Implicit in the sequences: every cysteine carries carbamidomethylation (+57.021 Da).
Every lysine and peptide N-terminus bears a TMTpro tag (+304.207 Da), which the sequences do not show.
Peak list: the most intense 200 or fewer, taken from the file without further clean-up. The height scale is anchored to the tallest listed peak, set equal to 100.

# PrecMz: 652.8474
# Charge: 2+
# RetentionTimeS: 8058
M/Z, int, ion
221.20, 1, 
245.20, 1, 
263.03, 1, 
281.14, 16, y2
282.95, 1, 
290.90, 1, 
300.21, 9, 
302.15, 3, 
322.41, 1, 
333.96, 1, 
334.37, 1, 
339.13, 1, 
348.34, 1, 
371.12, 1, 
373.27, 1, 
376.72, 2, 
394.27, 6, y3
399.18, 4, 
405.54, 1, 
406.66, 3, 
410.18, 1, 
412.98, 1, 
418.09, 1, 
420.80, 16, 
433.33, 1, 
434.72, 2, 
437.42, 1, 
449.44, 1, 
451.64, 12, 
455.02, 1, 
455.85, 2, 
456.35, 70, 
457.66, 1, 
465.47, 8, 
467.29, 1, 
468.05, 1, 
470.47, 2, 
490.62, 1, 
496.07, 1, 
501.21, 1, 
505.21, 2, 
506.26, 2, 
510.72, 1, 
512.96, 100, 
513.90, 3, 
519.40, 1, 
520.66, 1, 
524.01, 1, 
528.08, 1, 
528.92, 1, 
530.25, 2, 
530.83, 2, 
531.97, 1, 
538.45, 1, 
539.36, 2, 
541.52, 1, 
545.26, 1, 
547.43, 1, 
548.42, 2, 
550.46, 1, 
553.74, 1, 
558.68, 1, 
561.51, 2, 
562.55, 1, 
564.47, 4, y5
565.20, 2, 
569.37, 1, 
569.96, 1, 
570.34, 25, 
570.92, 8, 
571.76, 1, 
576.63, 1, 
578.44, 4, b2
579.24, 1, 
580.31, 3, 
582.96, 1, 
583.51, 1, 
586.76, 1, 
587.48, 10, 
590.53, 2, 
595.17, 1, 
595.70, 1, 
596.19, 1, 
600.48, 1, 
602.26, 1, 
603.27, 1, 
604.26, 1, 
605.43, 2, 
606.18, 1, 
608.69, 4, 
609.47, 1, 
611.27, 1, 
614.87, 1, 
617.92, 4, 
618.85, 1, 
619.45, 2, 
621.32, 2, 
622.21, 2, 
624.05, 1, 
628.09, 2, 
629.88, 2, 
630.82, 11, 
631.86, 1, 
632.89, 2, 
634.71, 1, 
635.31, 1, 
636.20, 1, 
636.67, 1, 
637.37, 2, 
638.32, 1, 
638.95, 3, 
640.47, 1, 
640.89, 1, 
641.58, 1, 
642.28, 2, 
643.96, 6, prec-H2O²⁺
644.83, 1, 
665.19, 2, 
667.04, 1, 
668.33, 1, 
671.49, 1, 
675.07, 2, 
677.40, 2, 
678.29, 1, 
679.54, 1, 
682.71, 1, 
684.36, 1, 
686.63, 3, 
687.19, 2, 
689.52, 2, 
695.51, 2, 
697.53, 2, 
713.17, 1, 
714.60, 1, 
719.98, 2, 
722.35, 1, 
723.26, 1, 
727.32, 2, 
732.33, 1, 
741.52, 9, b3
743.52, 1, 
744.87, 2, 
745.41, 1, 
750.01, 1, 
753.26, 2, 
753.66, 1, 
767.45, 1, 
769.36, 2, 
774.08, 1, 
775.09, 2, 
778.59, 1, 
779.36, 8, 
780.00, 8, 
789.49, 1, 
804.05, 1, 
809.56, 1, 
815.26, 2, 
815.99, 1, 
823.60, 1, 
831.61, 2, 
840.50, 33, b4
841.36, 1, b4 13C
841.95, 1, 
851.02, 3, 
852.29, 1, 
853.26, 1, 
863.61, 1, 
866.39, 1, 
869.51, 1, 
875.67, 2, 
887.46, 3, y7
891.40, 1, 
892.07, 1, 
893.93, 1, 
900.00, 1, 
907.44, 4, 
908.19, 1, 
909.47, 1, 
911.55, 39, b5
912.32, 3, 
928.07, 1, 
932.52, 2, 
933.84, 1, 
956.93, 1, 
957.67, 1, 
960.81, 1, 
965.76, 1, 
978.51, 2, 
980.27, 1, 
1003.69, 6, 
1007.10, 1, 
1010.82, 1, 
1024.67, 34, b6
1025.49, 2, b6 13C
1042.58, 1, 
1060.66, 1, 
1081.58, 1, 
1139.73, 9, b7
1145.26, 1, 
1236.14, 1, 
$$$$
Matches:
#1 LCYVALDF - 99%
Modifications: only the fixed ones
Calculated mass: 1303.6807 Da
Precursor mass error: -0.3 ppm
Matched intensity: 24%
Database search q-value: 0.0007
Measured neutral mass: 1303.680 Da
Termini: one end was not made by the enzyme

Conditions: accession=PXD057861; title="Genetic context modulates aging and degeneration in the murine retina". The sample analysed here came from Mus musculus. The protease used was trypsin. The measurements used Orbitrap Eclipse as the mass spectrometer and CID for fragmentation. Fragment m/z values are accurate only to about 0.5.